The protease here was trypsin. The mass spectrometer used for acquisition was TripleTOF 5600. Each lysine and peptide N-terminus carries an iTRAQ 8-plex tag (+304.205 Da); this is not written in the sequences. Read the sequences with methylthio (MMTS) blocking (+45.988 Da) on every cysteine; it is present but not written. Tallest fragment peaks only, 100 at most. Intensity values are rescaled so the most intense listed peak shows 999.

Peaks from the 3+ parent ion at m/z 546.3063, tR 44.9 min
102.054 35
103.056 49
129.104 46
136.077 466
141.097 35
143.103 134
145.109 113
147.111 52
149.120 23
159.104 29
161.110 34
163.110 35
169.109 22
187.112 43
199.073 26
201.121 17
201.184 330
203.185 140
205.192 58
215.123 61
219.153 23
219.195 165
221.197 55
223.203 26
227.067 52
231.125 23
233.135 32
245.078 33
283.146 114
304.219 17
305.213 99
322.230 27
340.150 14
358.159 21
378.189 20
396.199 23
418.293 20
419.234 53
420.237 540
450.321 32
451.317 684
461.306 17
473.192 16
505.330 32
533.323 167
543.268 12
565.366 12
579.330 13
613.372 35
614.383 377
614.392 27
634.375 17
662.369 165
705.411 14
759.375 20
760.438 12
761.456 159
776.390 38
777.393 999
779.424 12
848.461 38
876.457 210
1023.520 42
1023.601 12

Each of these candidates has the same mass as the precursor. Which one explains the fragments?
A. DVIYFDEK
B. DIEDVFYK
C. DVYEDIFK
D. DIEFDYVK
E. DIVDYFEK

Which one? B, DIEDVFYK. b and y ions matched to peaks: 2 for A, 9 for B, 2 for C, 4 for D and 3 for E.

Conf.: 99%
Explained peaks:
| m/z | ion |
|---|---|
| 451.32 | y1 |
| 614.38 | y2 |
| 761.46 | y3 |
| 420.24 | b1 |
| 533.32 | b2 |
| 662.37 | b3 |
| 777.39 | b4 |
| 876.46 | b5 |
| 1023.52 | b6 |
| 759.38 | b4-H2O |
| 505.33 | a2 |
| 634.38 | a3 |
| 848.46 | a5 |
| 227.07 | int ED-H2O |
| 245.08 | int ED |
| 340.15 | int IED-H2O |
| 358.16 | int IED |
| 102.05 | E immonium |
| 136.08 | Y immonium |
| 305.21 | tag ion |